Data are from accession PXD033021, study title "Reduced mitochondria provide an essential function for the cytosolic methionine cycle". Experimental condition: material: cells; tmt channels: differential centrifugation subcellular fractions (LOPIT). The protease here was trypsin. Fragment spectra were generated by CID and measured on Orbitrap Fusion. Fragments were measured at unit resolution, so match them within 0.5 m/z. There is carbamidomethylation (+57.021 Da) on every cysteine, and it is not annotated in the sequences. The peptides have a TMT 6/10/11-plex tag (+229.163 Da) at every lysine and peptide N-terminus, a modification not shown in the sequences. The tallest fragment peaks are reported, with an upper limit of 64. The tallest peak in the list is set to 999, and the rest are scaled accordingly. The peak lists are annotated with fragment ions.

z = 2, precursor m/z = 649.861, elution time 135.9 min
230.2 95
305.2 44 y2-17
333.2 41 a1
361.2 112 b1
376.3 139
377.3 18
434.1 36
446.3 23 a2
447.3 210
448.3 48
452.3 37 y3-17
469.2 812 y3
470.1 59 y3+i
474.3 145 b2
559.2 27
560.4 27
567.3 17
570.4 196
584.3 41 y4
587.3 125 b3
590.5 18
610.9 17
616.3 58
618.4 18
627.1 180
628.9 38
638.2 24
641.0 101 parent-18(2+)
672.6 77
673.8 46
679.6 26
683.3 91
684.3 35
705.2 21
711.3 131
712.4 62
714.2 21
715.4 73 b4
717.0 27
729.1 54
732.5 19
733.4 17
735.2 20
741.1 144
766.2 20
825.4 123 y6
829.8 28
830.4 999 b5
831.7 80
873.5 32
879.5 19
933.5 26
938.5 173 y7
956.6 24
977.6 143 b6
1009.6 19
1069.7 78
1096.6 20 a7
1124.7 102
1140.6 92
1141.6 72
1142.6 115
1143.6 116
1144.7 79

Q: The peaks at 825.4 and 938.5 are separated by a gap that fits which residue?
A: The gap is 113.1, which matches leucine or isoleucine (L/I), residue mass 113.1.

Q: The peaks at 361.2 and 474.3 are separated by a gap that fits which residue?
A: The separation is 113.1, consistent with leucine or isoleucine (L/I) at residue mass 113.1.

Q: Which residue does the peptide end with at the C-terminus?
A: Arginine, written R.

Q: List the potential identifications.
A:
#1 MILQDFFR (confidence 0.99)

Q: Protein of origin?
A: UPF0652 protein (PAPYR_5856, A0ABQ8UL75), residues 558 to 565.